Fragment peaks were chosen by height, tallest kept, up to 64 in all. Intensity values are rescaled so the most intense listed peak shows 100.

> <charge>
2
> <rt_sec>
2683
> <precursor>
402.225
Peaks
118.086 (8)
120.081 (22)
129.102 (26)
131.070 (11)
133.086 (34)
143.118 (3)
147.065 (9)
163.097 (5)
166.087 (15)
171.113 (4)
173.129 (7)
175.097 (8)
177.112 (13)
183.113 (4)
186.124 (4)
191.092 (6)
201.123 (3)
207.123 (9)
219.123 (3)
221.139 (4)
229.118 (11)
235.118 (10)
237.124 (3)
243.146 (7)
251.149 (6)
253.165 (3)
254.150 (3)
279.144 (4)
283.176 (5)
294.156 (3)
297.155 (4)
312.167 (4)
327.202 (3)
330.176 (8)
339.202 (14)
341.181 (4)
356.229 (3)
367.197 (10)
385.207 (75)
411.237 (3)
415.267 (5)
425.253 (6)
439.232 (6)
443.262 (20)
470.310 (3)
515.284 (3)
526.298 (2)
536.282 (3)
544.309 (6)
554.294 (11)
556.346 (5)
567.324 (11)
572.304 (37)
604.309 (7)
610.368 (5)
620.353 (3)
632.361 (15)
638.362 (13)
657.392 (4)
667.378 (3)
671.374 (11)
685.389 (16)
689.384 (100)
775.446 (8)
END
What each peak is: [(166.087, "y1+"), (237.124, "y2+"), (604.309, "y7+"), (567.324, "b7+"), (638.362, "b8+"), (183.113, "b2-NH3+"), (620.353, "b8-H2O+"), (610.368, "a8+"), (120.081, "immonium F")]
Candidate sequences:
* KAPGVGGAF	strong, 90%
Mods: none | Molecular formula: C37H58N10O10 | Theoretical neutral mass: 802.4337 Da | Explained intensity: 12% | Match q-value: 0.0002 | Protein's organism: Homo sapiens

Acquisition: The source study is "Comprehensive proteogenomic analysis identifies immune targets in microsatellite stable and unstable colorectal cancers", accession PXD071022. The sample was sourced from Homo sapiens. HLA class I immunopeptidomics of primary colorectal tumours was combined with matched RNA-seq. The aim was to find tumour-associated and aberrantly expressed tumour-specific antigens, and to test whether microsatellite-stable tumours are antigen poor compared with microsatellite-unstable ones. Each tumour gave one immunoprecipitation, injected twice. The sample: material: primary tumor tissue (colon); clinical group: colorectal adenocarcinoma; extract: HLA class I peptides (W6/32 immunoprecipitation). Prep note: protease digestion skipped. The measurements were made on Orbitrap Ascend.